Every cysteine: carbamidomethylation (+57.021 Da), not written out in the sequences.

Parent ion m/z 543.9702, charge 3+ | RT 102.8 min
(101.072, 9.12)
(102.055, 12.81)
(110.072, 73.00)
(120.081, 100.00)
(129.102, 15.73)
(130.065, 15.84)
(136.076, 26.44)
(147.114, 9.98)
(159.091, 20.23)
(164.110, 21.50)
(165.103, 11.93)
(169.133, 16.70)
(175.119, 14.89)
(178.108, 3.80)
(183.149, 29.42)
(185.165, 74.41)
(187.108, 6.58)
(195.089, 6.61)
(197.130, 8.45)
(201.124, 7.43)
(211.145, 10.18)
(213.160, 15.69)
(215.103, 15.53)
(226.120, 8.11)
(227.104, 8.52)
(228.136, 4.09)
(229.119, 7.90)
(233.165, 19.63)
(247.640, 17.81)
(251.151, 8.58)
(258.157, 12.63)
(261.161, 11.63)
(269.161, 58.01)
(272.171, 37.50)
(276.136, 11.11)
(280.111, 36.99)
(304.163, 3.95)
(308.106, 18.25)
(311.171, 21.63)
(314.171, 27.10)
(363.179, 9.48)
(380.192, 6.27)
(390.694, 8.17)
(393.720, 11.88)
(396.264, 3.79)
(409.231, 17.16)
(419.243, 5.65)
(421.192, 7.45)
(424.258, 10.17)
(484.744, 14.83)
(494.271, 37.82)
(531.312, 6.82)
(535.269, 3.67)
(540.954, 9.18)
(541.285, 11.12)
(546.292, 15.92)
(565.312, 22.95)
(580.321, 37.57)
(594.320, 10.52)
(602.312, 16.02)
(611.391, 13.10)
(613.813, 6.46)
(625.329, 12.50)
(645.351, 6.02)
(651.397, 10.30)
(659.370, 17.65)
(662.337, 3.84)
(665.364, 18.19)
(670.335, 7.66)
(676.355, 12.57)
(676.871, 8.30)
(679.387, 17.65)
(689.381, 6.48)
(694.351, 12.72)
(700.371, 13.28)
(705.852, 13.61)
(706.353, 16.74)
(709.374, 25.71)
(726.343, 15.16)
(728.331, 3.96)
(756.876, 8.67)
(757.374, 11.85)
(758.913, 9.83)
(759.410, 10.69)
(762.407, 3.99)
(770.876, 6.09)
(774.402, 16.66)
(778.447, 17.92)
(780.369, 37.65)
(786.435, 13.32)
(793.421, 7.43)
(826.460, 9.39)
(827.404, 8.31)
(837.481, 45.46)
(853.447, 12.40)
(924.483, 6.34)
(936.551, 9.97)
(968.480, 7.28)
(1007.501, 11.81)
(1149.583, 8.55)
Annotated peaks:
mz,ion
101.072,immonium Q
102.055,immonium E
110.072,immonium H
185.165,a2
213.160,b2
247.640,y4^2
251.151,y2-18
269.161,y2
363.179,int. PQH
380.192,y3-17
419.243,b7^2
494.271,y4
565.312,y5
611.391,b5
694.351,y6
700.371,y12-18^2
709.374,y12^2
758.913,y13^2
759.410,y13^2 iso1
793.421,y7
837.481,b7
936.551,b8
Match: LVERLPEVEAPQHL
Conf.: 99%
Calculated monoisotopic mass: 1628.8886 Da | Precursor error: +0.1 ppm | Bond coverage: 8 of 13

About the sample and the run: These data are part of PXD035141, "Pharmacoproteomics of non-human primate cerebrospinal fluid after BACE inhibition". Organism(s): Macaca mulatta. The digestion used trypsin. The peptide ions were fragmented by HCD; the mass spectrometer was Q Exactive.